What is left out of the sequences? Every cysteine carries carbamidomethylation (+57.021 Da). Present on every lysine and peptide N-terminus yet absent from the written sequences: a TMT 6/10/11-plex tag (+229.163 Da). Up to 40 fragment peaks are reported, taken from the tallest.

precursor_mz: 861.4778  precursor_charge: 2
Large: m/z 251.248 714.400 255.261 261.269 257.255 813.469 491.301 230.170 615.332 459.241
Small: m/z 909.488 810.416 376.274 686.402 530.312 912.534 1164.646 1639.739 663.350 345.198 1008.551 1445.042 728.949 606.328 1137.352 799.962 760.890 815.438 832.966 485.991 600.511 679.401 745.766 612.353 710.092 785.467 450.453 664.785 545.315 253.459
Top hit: DNVGVVVFGN[+0.9840]DK
Confidence: near certain
PTMs: deamidation on N10; Monoisotopic mass: 1720.9401 Da; Share of listed intensity explained: 51%; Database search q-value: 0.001; Precursor neutral mass: 1720.941 Da
Ion assignments:
m/z 230.17: tag ion
m/z 345.20: b1
m/z 376.27: y1
m/z 459.24: b2
m/z 491.30: y2
m/z 530.31: a3
m/z 545.32: y8-H2O^2
m/z 606.33: y3
m/z 615.33: b4
m/z 663.35: y4
m/z 686.40: a5
m/z 714.40: b5
m/z 785.47: a6
m/z 810.42: y5
m/z 813.47: b6
m/z 909.49: y6
m/z 912.53: b7
m/z 1008.55: y7
m/z 1164.65: y9

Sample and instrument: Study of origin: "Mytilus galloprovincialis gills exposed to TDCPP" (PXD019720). The sample was prepared from Mytilus galloprovincialis. The protease here was trypsin. Instrument for these spectra: LTQ Orbitrap Elite.